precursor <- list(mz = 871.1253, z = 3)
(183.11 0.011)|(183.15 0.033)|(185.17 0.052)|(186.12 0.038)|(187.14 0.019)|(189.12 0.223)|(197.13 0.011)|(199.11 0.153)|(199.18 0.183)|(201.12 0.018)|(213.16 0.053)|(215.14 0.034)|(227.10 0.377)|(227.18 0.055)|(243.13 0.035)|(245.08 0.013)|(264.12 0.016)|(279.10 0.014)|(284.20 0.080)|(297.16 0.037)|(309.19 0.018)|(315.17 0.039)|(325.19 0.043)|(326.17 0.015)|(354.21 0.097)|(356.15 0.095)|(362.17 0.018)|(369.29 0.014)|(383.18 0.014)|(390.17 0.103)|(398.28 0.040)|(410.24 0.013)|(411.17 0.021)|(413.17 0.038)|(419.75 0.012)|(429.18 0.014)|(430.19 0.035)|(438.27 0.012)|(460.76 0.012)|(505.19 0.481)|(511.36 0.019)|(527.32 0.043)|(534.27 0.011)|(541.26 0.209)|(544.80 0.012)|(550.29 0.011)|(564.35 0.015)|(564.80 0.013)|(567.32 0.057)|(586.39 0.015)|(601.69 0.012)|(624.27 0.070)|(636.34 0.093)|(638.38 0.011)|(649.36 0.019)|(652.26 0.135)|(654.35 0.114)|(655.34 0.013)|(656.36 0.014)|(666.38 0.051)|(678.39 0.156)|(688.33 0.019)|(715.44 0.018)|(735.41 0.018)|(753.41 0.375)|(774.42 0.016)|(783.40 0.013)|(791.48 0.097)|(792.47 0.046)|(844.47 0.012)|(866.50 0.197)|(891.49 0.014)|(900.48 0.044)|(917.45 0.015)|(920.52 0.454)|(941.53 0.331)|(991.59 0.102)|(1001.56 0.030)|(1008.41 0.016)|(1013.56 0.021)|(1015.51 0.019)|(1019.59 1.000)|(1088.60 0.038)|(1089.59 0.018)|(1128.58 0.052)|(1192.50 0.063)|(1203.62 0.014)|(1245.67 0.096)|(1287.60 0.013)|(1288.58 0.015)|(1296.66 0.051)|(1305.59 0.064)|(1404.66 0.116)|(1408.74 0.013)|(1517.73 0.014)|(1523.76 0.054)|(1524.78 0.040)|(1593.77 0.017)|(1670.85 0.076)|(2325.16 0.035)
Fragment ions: 189.12 [y2 +IG], 586.39 [y6], 715.44 [y7 +E], 844.47 [y8 +E], 941.53 [y9 +P], 1088.60 [y10 +F], 544.80 [y10++], 1203.62 [y11 +D], 186.12 [b2 +KG], 354.21 [b4 +PA], 564.35 [b6 +PL], 678.39 [b7 +N], 791.48 [b8 +L], 920.52 [b9 +E], 460.76 [b9++], 1019.59 [b10 +V], 1245.67 [b12 +PE], 1408.74 [b13 +Y], 1523.76 [b14 +D], 1670.85 [b15 +F], 1015.51 [y18-H2O++], 1001.56 [b10-H2O], 991.59 [a10], 297.16 [internal EGK-H2O], 315.17 [internal EGK], 325.19 [internal PLN], 326.17 [internal EVP], 356.15 [internal PEE], 390.17 [internal PEY], 398.28 [internal GKLV], 413.17 [internal PEEG], 438.27 [internal PLNL], 505.19 [internal PEYD], 541.26 [internal PEEGK], 567.32 [internal PLNLE], 652.26 [internal PEYDF], 654.35 [internal PEEGKL], 666.38 [internal PLNLEV]
Proposed peptide: KGPAPLNLEVPEYDFPEEGKLVIG, 0.99
Modified residues: none
Chemical formula: C121H187N27O37
Cleavages seen: 15 of 23
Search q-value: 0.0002

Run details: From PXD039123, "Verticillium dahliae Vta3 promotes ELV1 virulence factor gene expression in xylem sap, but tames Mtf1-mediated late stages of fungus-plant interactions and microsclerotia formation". The sample material stems from Verticillium dahliae JR2. Conditions of this sample: strain: JR2; material: mycelium; medium: potato dextrose medium; time: 5 days growth; extract: GFP-Trap pull-down eluate. Peptides were generated by digestion with trypsin. Source instrument: Q Exactive HF. Fragments with a clear isotope pattern were recalculated as singly charged ions.